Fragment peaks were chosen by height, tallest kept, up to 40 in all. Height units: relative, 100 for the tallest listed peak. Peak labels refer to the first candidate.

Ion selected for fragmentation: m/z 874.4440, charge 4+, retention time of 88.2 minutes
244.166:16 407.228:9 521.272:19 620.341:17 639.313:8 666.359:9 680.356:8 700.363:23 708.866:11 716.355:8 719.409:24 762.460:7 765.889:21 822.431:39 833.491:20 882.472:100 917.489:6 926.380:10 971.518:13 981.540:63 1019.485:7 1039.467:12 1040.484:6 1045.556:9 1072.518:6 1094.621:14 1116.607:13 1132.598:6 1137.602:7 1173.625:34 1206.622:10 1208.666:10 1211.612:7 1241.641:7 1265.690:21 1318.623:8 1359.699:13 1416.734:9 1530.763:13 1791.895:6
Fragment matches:
- 244.17: y2
- 700.36: b6
- 708.87: y13^2
- 765.89: y14^2
- 1019.49: y18-NH3^2
- 1416.73: y13
- 1530.76: y14
Best match: EIPVFNFTIHEIHCQRNIGVCPVCKEPFPK
Confidence: low
Neutral mass: 3493.747 Da

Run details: This one is from Mus musculus. Nuclear extracts from 50 million cells, sonication and Benzonase digestion, overnight GFP-trap magnetic agarose immunoprecipitation, five washes. Recorded for this sample: material: nuclear extract; extract: GFP-trap immunoprecipitate. Enzymatic digestion was performed using trypsin. The instrument in this experiment was Q Exactive HF-X; ions were fragmented by HCD.